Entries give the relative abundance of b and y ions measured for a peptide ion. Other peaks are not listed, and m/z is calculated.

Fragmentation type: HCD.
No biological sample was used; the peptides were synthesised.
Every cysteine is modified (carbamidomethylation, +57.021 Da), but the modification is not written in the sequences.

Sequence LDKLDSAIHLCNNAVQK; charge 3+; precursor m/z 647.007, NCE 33
- mass:147.113, intensity:999, label:y(1)
- mass:229.118, intensity:168, label:b(2)
- mass:275.171, intensity:448, label:y(2)
- mass:357.213, intensity:238, label:b(3)
- mass:374.240, intensity:134, label:y(3)
- mass:470.297, intensity:247, label:b(4)
- mass:542.272, intensity:510, label:y(9)^2
- mass:598.814, intensity:234, label:y(10)^2
- mass:633.829, intensity:184, label:b(11)^2
- mass:634.332, intensity:275, label:y(11)^2
- mass:677.848, intensity:336, label:y(12)^2
- mass:690.851, intensity:166, label:b(12)^2
- mass:735.362, intensity:754, label:y(13)^2
- mass:747.872, intensity:247, label:b(13)^2
- mass:783.391, intensity:396, label:b(14)^2
- mass:791.904, intensity:691, label:y(14)^2
- mass:833.393, intensity:771, label:y(7)
- mass:855.951, intensity:349, label:y(15)^2
- mass:913.465, intensity:258, label:y(16)^2
- mass:946.477, intensity:460, label:y(8)
- mass:1083.536, intensity:199, label:y(9)

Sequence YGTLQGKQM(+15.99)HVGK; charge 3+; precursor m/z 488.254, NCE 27
- mass:147.113, intensity:28, label:y(1)
- mass:204.134, intensity:83, label:y(2)
- mass:221.092, intensity:176, label:b(2)
- mass:303.203, intensity:31, label:y(3)
- mass:322.140, intensity:78, label:b(3)
- mass:358.181, intensity:14, label:y(6)^2
- mass:422.229, intensity:17, label:y(7)^2
- mass:435.224, intensity:11, label:b(4)
- mass:440.262, intensity:18, label:y(4)
- mass:450.740, intensity:149, label:y(8)^2
- mass:514.769, intensity:155, label:y(9)^2
- mass:563.282, intensity:18, label:b(5)
- mass:571.311, intensity:203, label:y(10)^2
- mass:587.297, intensity:29, label:y(5)
- mass:621.835, intensity:411, label:y(11)^2
- mass:630.314, intensity:14, label:b(11)^2
- mass:650.346, intensity:999, label:y(12)^2
- mass:658.824, intensity:27, label:b(12)^2
- mass:715.356, intensity:33, label:y(6)
- mass:900.472, intensity:38, label:y(8)
- mass:1028.531, intensity:17, label:y(9)

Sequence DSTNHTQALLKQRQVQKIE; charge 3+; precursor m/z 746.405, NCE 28
- mass:148.060, intensity:268, label:y(1)
- mass:261.145, intensity:745, label:y(2)
- mass:389.239, intensity:600, label:y(3)
- mass:517.298, intensity:219, label:y(4)
- mass:555.216, intensity:363, label:b(5)
- mass:791.475, intensity:237, label:y(13)^2
- mass:811.424, intensity:313, label:b(14)^2
- mass:841.999, intensity:722, label:y(14)^2
- mass:855.359, intensity:341, label:b(8)
- mass:860.958, intensity:528, label:b(15)^2
- mass:910.529, intensity:445, label:y(15)^2
- mass:924.987, intensity:816, label:b(16)^2
- mass:968.443, intensity:186, label:b(9)
- mass:989.035, intensity:999, label:b(17)^2

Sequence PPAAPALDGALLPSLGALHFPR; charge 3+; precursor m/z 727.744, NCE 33
- mass:175.119, intensity:40, label:y(1)
- mass:266.150, intensity:34, label:b(3)
- mass:272.172, intensity:100, label:y(2)
- mass:278.653, intensity:26, label:y(4)^2
- mass:335.195, intensity:13, label:y(5)^2
- mass:337.187, intensity:136, label:b(4)
- mass:399.224, intensity:48, label:y(7)^2
- mass:419.240, intensity:101, label:y(3)
- mass:455.767, intensity:71, label:y(8)^2
- mass:499.283, intensity:66, label:y(9)^2
- mass:505.277, intensity:58, label:b(6)
- mass:547.809, intensity:704, label:y(10)^2
- mass:556.299, intensity:135, label:y(4)
- mass:604.351, intensity:72, label:y(11)^2
- mass:618.361, intensity:59, label:b(7)
- mass:669.383, intensity:70, label:y(5)
- mass:733.388, intensity:94, label:b(8)
- mass:740.420, intensity:72, label:y(6)
- mass:790.409, intensity:158, label:b(9)
- mass:797.442, intensity:309, label:y(7)
- mass:861.446, intensity:534, label:b(10)
- mass:881.996, intensity:30, label:b(19)^2
- mass:910.526, intensity:93, label:y(8)
- mass:923.023, intensity:18, label:y(18)^2
- mass:974.531, intensity:489, label:b(11)
- mass:997.558, intensity:138, label:y(9)
- mass:1042.586, intensity:17, label:y(21)^2
- mass:1087.615, intensity:194, label:b(12)
- mass:1094.611, intensity:999, label:y(10)
- mass:1207.695, intensity:56, label:y(11)
- mass:1271.699, intensity:14, label:b(14)
- mass:1320.779, intensity:20, label:y(12)

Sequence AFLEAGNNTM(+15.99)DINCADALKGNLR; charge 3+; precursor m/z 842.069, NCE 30
- mass:175.119, intensity:191, label:y(1)
- mass:219.113, intensity:999, label:b(2)
- mass:288.203, intensity:74, label:y(2)
- mass:332.197, intensity:402, label:b(3)
- mass:402.246, intensity:46, label:y(3)
- mass:459.267, intensity:577, label:y(4)
- mass:461.239, intensity:251, label:b(4)
- mass:479.277, intensity:30, label:y(9)^2
- mass:532.277, intensity:46, label:b(5)
- mass:559.293, intensity:65, label:y(10)^2
- mass:587.362, intensity:334, label:y(5)
- mass:616.314, intensity:228, label:y(11)^2
- mass:672.856, intensity:113, label:y(12)^2
- mass:700.446, intensity:116, label:y(6)
- mass:730.370, intensity:123, label:y(13)^2
- mass:771.484, intensity:301, label:y(7)
- mass:803.887, intensity:160, label:y(14)^2
- mass:854.411, intensity:263, label:y(15)^2
- mass:886.510, intensity:191, label:y(8)
- mass:911.433, intensity:181, label:y(16)^2
- mass:957.548, intensity:126, label:y(9)
- mass:968.454, intensity:186, label:y(17)^2
- mass:996.965, intensity:356, label:y(18)^2
- mass:1032.484, intensity:410, label:y(19)^2
- mass:1033.469, intensity:214, label:b(19)^2
- mass:1097.005, intensity:203, label:y(20)^2
- mass:1117.578, intensity:190, label:y(10)
- mass:1153.547, intensity:80, label:y(21)^2
- mass:1231.621, intensity:324, label:y(11)
- mass:1344.705, intensity:115, label:y(12)
- mass:1459.732, intensity:86, label:y(13)

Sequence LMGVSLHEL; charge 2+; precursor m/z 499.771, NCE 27
- mass:132.102, intensity:23, label:y(1)
- mass:245.132, intensity:199, label:b(2)
- mass:261.145, intensity:4, label:y(2)
- mass:302.153, intensity:84, label:b(3)
- mass:398.203, intensity:111, label:y(3)
- mass:401.222, intensity:21, label:b(4)
- mass:434.223, intensity:9, label:b(8)^2
- mass:443.229, intensity:65, label:y(8)^2
- mass:511.287, intensity:26, label:y(4)
- mass:598.320, intensity:202, label:y(5)
- mass:697.388, intensity:48, label:y(6)
- mass:754.409, intensity:999, label:y(7)
- mass:867.439, intensity:13, label:b(8)
- mass:885.450, intensity:244, label:y(8)

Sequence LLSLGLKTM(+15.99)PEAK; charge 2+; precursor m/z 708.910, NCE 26
- mass:147.113, intensity:181, label:y(1)
- mass:218.150, intensity:321, label:y(2)
- mass:227.175, intensity:247, label:b(2)
- mass:314.207, intensity:229, label:b(3)
- mass:427.292, intensity:20, label:b(4)
- mass:444.245, intensity:240, label:y(4)
- mass:484.313, intensity:108, label:b(5)
- mass:495.768, intensity:71, label:y(9)^2
- mass:552.310, intensity:225, label:y(10)^2
- mass:591.281, intensity:72, label:y(5)
- mass:595.826, intensity:999, label:y(11)^2
- mass:597.397, intensity:65, label:b(6)
- mass:600.339, intensity:27, label:b(11)^2
- mass:652.368, intensity:313, label:y(12)^2
- mass:692.328, intensity:301, label:y(6)
- mass:820.423, intensity:282, label:y(7)
- mass:826.540, intensity:55, label:b(8)
- mass:933.507, intensity:126, label:y(8)
- mass:973.575, intensity:178, label:b(9)
- mass:990.529, intensity:499, label:y(9)
- mass:1103.613, intensity:76, label:y(10)
- mass:1190.645, intensity:305, label:y(11)
- mass:1199.670, intensity:164, label:b(11)
- mass:1270.708, intensity:75, label:b(12)

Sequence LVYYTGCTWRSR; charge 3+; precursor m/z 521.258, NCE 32
- mass:175.119, intensity:19, label:y(1)
- mass:213.160, intensity:86, label:b(2)
- mass:262.151, intensity:11, label:y(2)
- mass:353.193, intensity:3, label:y(5)^2
- mass:376.223, intensity:8, label:b(3)
- mass:418.252, intensity:3, label:y(3)
- mass:433.208, intensity:3, label:y(6)^2
- mass:461.719, intensity:38, label:y(7)^2
- mass:512.243, intensity:163, label:y(8)^2
- mass:593.775, intensity:240, label:y(9)^2
- mass:604.331, intensity:3, label:y(4)
- mass:675.306, intensity:999, label:y(10)^2
- mass:705.379, intensity:3, label:y(5)
- mass:724.841, intensity:118, label:y(11)^2
- mass:865.410, intensity:2, label:y(6)
- mass:922.431, intensity:4, label:y(7)
- mass:1023.479, intensity:7, label:y(8)
- mass:1144.513, intensity:1, label:b(9)
- mass:1186.542, intensity:2, label:y(9)

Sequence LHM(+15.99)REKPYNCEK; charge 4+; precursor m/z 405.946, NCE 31
- mass:147.113, intensity:266, label:y(1)
- mass:251.150, intensity:313, label:b(2)
- mass:276.155, intensity:76, label:y(2)
- mass:342.168, intensity:23, label:b(5)^2
- mass:357.852, intensity:20, label:b(8)^3
- mass:405.676, intensity:177, label:y(6)^2
- mass:408.533, intensity:27, label:y(9)^3
- mass:457.545, intensity:188, label:y(10)^3
- mass:503.231, intensity:999, label:y(11)^3
- mass:536.274, intensity:73, label:b(8)^2
- mass:550.229, intensity:323, label:y(4)
- mass:593.295, intensity:48, label:b(9)^2
- mass:612.296, intensity:42, label:y(9)^2
- mass:673.311, intensity:25, label:b(10)^2
- mass:685.813, intensity:44, label:y(10)^2
- mass:810.345, intensity:134, label:y(6)